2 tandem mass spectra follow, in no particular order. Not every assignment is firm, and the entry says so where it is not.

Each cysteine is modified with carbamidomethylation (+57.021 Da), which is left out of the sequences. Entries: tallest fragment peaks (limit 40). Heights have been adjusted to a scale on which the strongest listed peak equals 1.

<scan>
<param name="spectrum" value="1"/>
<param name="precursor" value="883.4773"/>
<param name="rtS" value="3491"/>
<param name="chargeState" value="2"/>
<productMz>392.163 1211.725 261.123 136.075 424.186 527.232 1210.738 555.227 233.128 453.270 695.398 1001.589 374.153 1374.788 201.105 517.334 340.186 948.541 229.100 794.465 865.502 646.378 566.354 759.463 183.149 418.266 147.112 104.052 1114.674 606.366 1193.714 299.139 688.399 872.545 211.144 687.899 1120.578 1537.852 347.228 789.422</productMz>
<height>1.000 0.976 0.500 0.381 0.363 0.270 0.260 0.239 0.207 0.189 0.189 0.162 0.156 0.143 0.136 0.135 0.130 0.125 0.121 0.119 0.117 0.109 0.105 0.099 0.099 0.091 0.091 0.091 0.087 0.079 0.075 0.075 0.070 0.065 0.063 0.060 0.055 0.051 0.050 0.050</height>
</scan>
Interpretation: MPYYPIELLQ[Deamidated]VATVK - possible, 50%; alternatively MPYYPLELLQ[Deamidated]VATVK - possible, 50%
Annotated peaks (top candidate):
- b(3), 392.163
- y(11), 1211.725
- int PY, 261.123
- immonium Y, 136.075
- int PYY, 424.186
- a(4), 527.232
- b(4), 555.227
- int PY-CO, 233.128
- int PIEL, 453.270
- int PIELLQ[Deamidated], 695.398
- y(9), 1001.589
- b(3)-H2O, 374.153
- y(12), 1374.788
- a(2), 201.105
- y(5), 517.334
- int PIE, 340.186
- b(2), 229.100
- y(6), 646.378
- int PIELL, 566.354
- y(7), 759.463
- int PI-CO, 183.149
- y(4), 418.266
- y(1), 147.112
- immonium M, 104.052
- y(10), 1114.674
- y(11)(2+), 606.366
- y(11)-H2O, 1193.714
- y(12)(2+)+i, 688.399
- y(8), 872.545
- int PI, 211.144
- y(12)(2+), 687.899
- b(9), 1120.578
- y(13), 1537.852
- y(3), 347.228

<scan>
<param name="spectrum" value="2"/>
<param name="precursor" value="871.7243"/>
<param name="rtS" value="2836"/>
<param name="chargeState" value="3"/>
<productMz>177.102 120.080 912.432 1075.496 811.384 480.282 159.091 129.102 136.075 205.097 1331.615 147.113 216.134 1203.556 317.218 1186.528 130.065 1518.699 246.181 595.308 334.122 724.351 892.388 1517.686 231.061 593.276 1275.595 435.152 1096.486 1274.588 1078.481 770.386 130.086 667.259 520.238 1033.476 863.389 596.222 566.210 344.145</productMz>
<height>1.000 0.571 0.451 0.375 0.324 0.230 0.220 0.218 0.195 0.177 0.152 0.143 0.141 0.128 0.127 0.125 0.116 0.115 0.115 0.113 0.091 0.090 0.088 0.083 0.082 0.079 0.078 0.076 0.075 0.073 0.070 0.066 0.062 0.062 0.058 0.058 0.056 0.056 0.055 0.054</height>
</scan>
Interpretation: GFN[Deamidated]DISKWM[Oxidation]WGAQYTSEDYAVK - possible, 60%; alternatively GFN[Deamidated]DISKW[Oxidation]MWGAQYTSEDYAVK - unlikely, 35%
Protein: RagB/SusD family nutrient uptake outer membrane protein (CUB97_06185, A0A2M8M9H4)
Annotated peaks (top candidate):
- a(2), 177.102
- immonium F, 120.080
- y(8), 912.432
- y(9), 1075.496
- y(7), 811.384
- y(4), 480.282
- immonium W, 159.091
- y(1)-H2O, 129.102
- immonium Y, 136.075
- b(2), 205.097
- y(12), 1331.615
- y(1), 147.113
- int SK, 216.134
- y(10), 1203.556
- y(3), 317.218
- y(10)-NH3, 1186.528
- y(13)+i, 1518.699
- y(2), 246.181
- y(5), 595.308
- int WM[Oxidation], 334.122
- y(6), 724.351
- y(13), 1517.686
- int N[Deamidated]D, 231.061
- y(10)-H2O(2+), 593.276
- y(11)+i, 1275.595
- b(4), 435.152
- b(9), 1096.486
- y(11), 1274.588
- y(1)-NH3, 130.086
- y(17)(2+), 1033.476
- int N[Deamidated]DI, 344.145

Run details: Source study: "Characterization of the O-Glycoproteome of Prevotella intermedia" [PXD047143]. This one is from Prevotella intermedia ATCC 25611 = DSM 20706. Experimental condition: strain: ATCC 25611. The digest was prepared with trypsin. Acquisition was done on Orbitrap Fusion Lumos.